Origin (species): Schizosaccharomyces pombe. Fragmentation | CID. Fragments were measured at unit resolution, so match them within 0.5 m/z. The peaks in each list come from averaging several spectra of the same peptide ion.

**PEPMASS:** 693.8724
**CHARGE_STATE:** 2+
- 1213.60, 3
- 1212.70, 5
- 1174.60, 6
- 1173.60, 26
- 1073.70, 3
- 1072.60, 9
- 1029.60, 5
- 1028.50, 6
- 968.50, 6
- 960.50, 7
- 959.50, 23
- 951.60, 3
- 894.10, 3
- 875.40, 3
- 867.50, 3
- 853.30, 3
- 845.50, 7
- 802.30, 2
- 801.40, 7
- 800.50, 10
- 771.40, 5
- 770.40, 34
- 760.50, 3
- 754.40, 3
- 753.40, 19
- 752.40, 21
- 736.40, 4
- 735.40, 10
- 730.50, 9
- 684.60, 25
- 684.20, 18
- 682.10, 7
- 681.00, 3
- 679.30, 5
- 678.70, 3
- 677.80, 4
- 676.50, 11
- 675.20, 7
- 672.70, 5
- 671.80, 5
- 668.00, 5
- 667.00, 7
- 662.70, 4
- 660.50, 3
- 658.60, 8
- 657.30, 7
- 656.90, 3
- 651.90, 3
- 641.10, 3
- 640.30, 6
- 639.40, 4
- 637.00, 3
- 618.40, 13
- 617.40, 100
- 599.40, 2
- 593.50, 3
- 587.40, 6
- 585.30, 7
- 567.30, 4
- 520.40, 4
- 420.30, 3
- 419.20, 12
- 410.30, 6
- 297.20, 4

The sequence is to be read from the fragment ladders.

Since the precursor at m/z 693.8724 has charge 2+, its neutral mass is 1385.730 Da.

Take water plus a proton (19.018) as the start and read the y series from the C-terminus:
y ion 419.20: +400.18 = residues left unassigned
y ion 520.40: +101.20 = T
y ion 617.40: +97.00 = P
y ion 730.50: +113.10 = L/I
y ion 845.50: +115.00 = D
y ion 959.50: +114.00 = N
y ion 1072.60: +113.10 = L/I
y ion 1173.60: +101.00 = T
From the final y ion to the whole peptide (MH+): 213.14 = maybe G + R, or N + V; order not shown

b series, N-terminal residue first, counted from a proton (1.007):
b ion 657.30: +656.29 = residues left unassigned
b ion 770.40: +113.10 = L/I
b ion 867.50: +97.10 = P
b ion 968.50: +101.00 = T
b ion 1212.70: +244.20 = maybe D + E, or F + P, or L/I + M, or M(+15.99) + P; order not shown
Going from the last b ion to the whole peptide (MH+ minus water): 156.03 = R

What the steps support is [213.14 Da]TLNDLPT[244.20 Da]R; they leave the rest open. Read L as L or I.

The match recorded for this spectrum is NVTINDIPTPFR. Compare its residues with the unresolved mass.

- NV: calculated 213.111, observed 213.14
- PF: calculated 244.121, observed 244.20
The whole peptide comes to 1385.730 Da, against 1385.730 measured.

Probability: 99%
Fragment annotation: 297.20 b3-H2O+ | 410.30 b4-H2O+ | 419.20 y3+ | 420.30 y3+ iso1 | 520.40 y4+ | 587.40 y10++ | 599.40 y5-H2O+ | 617.40 y5+ | 618.40 y5+ iso1 | 639.40 b6-H2O+ | 640.30 b6-NH3+ | 657.30 b6+ | 684.60 precursor-H2O++ | 730.50 y6+ | 752.40 b7-H2O+ | 770.40 b7+ | 771.40 b7+ iso1 | 845.50 y7+ | 867.50 b8+ | 959.50 y8+ | 960.50 y8+ iso1 | 968.50 b9+ | 1072.60 y9+ | 1073.70 y9+ iso1 | 1173.60 y10+ | 1174.60 y10+ iso1 | 1212.70 b11+ | 1213.60 b11+ iso1